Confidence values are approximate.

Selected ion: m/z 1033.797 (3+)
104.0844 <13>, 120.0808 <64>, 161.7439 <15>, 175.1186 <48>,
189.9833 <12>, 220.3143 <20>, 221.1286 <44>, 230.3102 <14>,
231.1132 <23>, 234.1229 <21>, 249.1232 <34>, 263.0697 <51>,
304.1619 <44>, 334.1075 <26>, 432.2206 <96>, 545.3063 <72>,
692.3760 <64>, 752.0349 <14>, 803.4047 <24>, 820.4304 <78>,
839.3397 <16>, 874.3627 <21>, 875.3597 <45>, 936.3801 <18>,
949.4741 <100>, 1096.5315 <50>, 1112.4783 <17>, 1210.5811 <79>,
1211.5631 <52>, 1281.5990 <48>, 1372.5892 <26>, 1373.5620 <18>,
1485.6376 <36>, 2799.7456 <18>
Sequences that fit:
1) FTLDC[Carbamidomethyl]THPVEDGIM[Oxidation]DAANFEQFLQER | confident, 99%
Elemental formula: C134H199N35O46S2
Monoisotopic mass: 3098.3750 Da
Cleavages seen: 14 of 25
Protein: Large ribosomal subunit protein eL22 (Rpl22, P67984)
Protein positions: 21-46
Organism: Mus musculus
Observed mass: 3098.369 Da
Stretches of unproven order: F1-T2, L3-H7, P8-G12, I13-D15
Fragment ions: 120.0808 -> Imm-F, 175.1186 -> y1, 221.1286 -> a2, 231.1132 -> b2-H2O, 249.1232 -> b2, 263.0697 -> internal-M[Oxidation]D, 304.1619 -> y2, 334.1075 -> internal-M[Oxidation]DA, 432.2206 -> y3, 545.3063 -> y4, 692.3760 -> y5, 803.4047 -> y6-NH3, 820.4304 -> y6, 874.3627 -> b15 2+, 875.3597 -> b7, 949.4741 -> y7, 1096.5315 -> y8, 1210.5811 -> y9, 1281.5990 -> y10, 1372.5892 -> b12

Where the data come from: organism=Mus musculus. Sample conditions: strain: E14 mouse embryonic stem cells; material: cell lysate; genotype: stable expression of human PADI4; extract: cyclic peptide pull-down. Cleavage enzyme: trypsin. Spectra were recorded on Q Exactive using HCD fragmentation.